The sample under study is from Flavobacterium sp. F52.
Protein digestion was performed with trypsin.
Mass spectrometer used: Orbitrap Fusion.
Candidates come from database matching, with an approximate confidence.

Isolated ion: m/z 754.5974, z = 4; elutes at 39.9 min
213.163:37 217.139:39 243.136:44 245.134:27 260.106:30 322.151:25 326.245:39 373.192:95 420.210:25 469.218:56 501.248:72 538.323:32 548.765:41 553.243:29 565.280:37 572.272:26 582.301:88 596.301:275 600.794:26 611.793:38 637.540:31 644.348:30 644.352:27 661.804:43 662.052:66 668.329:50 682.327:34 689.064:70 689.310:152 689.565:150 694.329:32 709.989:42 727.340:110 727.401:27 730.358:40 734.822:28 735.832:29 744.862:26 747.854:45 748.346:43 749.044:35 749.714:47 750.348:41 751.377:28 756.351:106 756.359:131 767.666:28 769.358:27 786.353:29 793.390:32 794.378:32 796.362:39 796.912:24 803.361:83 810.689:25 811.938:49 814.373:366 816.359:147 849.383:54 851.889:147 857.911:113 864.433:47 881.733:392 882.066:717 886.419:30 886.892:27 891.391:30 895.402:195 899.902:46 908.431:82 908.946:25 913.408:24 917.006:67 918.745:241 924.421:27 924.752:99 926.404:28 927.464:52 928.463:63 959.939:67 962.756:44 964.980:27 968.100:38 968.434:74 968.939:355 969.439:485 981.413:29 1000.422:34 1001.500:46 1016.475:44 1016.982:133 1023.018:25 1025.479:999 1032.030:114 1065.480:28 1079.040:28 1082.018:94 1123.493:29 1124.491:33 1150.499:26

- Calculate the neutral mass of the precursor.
  Evaluating 4 × (m/z − 1.00728) gives 3014.360 Da.

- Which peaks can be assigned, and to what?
  217.139 is a2 | 245.134 is b2 | 373.192 is b3 | 501.248 is y9²⁺ | 565.280 is y10²⁺ | 600.794 is y11²⁺ | 682.327 is y12²⁺ | 694.329 is y6 | 709.989 is y19³⁺ | 747.854 is y13²⁺ | 750.348 is parent-NH3⁴⁺ | 793.390 is y7 | 803.361 is y14-H2O²⁺ | 816.359 is y22³⁺ | 849.383 is y23³⁺ | 864.433 is y8 | 881.733 is y24³⁺ | 882.066 is y24³⁺ M+1 | 899.902 is b16-NH3²⁺ | 918.745 is b25³⁺ | 924.421 is y25³⁺ | 968.100 is y26³⁺ | 968.434 is y26³⁺ M+1 | 1000.422 is y18²⁺ | 1001.500 is y9 | 1150.499 is y21²⁺

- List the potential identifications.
  LMQPVFGDKSDSSEMYAQHAVMGMLDK - very strong
Probably co-isolated: VILFSPHPDDDVISMGGTFSK, 3+, precursor 754.71. Ions: 326.245 is b3 | 596.301 is y6 | 727.340 is y7 | 814.373 is y8 | 927.464 is y9